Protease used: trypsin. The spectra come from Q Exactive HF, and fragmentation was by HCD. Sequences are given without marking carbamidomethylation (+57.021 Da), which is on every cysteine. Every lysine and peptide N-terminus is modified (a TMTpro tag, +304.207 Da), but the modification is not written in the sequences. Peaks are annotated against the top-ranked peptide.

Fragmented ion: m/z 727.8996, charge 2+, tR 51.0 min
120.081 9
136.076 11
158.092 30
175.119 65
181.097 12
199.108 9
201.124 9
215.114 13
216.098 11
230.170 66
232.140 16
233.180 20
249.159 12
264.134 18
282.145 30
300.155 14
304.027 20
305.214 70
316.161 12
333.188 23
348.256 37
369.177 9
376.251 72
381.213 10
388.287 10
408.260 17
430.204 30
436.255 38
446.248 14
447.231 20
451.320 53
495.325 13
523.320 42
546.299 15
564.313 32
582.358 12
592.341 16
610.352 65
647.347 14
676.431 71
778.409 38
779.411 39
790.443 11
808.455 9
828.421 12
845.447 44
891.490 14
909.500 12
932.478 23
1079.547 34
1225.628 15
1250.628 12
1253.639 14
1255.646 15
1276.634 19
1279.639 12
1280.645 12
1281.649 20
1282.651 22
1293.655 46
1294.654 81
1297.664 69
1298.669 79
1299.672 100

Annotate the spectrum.
b1 at 376.25 | whole tag at 305.21 | b3 at 610.35 | y1 at 175.12 | y8 at 845.45 | b2 at 523.32 | a1 at 348.26 | y10 at 1079.55 | y4-NH3 at 430.20 | y1-NH3 at 158.09 | internal PTT-H2O at 282.15 | y9 at 932.48 | y3 at 333.19 | y4 at 447.23 | b3-H2O at 592.34 | y2 at 232.14 | y5 at 546.30 | internal PTT at 300.16 | y6 at 647.35 | b6-H2O at 891.49 | a2 at 495.33 | y2-NH3 at 215.11 | a3 at 582.36 | y8-NH3 at 828.42 | b6 at 909.50 | y3-NH3 at 316.16 | b5-H2O at 790.44 | b5 at 808.46 | immonium F at 120.08

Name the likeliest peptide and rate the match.
AFSPTTVNTGR - very high, 99%